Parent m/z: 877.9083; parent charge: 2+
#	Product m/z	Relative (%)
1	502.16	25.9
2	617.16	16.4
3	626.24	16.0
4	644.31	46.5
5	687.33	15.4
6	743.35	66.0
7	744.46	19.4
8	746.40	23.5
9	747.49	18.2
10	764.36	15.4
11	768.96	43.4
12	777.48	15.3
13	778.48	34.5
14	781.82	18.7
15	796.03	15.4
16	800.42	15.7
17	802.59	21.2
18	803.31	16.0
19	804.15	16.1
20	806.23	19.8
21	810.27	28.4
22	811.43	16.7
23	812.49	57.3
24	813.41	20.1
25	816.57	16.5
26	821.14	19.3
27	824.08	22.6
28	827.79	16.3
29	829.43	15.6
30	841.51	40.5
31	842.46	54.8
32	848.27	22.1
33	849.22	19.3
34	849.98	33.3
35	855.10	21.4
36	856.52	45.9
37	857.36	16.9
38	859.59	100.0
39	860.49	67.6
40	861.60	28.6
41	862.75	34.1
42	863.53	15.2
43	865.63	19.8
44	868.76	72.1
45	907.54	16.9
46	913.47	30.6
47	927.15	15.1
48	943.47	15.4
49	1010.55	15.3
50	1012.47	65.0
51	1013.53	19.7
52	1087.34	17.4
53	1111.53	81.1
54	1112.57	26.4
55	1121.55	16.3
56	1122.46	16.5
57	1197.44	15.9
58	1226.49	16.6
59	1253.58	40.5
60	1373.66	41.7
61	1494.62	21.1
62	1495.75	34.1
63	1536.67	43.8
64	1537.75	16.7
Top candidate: TDGLDPDQAVVDFYSL - 0.99
Modifications: none; Monoisotopic mass: 1753.8047 Da; Precursor error: -1.5 ppm; Intensity explained: 37%; Backbone bonds with an ion: 8 of 15; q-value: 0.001; Source protein: GTPase Der (der, P0A6P6); Protein positions: 120-135; Taxon: Escherichia coli; Precursor neutral mass: 1753.802 Da
Peak identities: [(502.16, "b5"), (626.24, "y5-H2O"), (644.31, "y5"), (743.35, "y6"), (744.46, "y6 iso1"), (842.46, "y7"), (868.76, "prec-H2O++"), (913.47, "y8"), (1012.47, "b10"), (1013.53, "b10 iso1"), (1111.53, "b11"), (1112.57, "b11 iso1"), (1226.49, "b12"), (1253.58, "y11"), (1373.66, "b13"), (1536.67, "b14"), (1537.75, "b14 iso1")]

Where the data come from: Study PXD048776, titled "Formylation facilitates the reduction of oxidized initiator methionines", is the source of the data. Organism: Escherichia coli. Conditions of this sample: method: C18 nanoLC, Orbitrap Fusion Lumos, positive mode, DDA CID. Digestion protease: trypsin. Fragmentation = CID. Low-resolution MS/MS; allow 0.5 m/z on fragment masses.